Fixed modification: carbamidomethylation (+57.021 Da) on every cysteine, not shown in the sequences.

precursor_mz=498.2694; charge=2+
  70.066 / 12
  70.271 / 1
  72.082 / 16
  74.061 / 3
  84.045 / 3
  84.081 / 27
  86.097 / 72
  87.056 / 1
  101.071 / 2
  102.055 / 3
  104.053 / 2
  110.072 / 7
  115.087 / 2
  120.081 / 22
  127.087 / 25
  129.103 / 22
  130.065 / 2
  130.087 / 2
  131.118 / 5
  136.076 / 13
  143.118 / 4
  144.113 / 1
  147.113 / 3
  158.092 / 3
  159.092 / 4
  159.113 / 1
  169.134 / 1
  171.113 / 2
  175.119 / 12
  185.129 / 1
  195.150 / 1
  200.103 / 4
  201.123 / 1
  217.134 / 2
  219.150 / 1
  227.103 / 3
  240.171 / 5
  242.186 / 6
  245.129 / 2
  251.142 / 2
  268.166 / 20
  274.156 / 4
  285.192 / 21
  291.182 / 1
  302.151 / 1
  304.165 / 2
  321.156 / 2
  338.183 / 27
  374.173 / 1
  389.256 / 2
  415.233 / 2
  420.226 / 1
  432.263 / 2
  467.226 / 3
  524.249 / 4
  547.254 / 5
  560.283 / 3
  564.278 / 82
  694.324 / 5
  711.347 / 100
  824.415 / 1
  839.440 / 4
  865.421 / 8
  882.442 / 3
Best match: LK[Carbamyl]FPEYR, medium; [Carbamyl]-LKFPEYR, very low
Same sequence; the site is what is uncertain.
Neutral mass: 994.524 Da
Assignments for the first candidate: 70.07 [imm P]; 84.05 [imm E-H2O]; 86.10 [imm L/I]; 102.06 [imm E]; 120.08 [imm F]; 136.08 [imm Y]; 158.09 [y1-NH3]; 175.12 [y1]; 217.13 [int FP-CO]; 227.10 [int PE]; 245.13 [int FP]; 268.17 [b2-NH3]; 285.19 [b2]; 321.16 [y2-NH3]; 338.18 [y2]; 374.17 [int FPE]; 415.23 [b3-NH3]; 432.26 [b3]; 467.23 [y3]; 547.25 [y4-NH3]; 564.28 [y4]; 694.32 [y5-NH3]; 711.35 [y5]; 865.42 [y6-NH3]; 882.44 [y6]

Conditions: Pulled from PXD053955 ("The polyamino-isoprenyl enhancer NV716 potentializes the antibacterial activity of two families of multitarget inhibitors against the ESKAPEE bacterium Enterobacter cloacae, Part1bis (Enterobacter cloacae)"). Derived from Enterobacter cloacae. Recorded for this sample: strain: ATCC 23355; material: cell lysate; extract: streptavidin enrichment of click-labelled proteins. Proteins were digested with trypsin. The measurements were made on Q Exactive Plus. Fragment peaks have been charge-reduced to 1+ wherever their charge could be determined.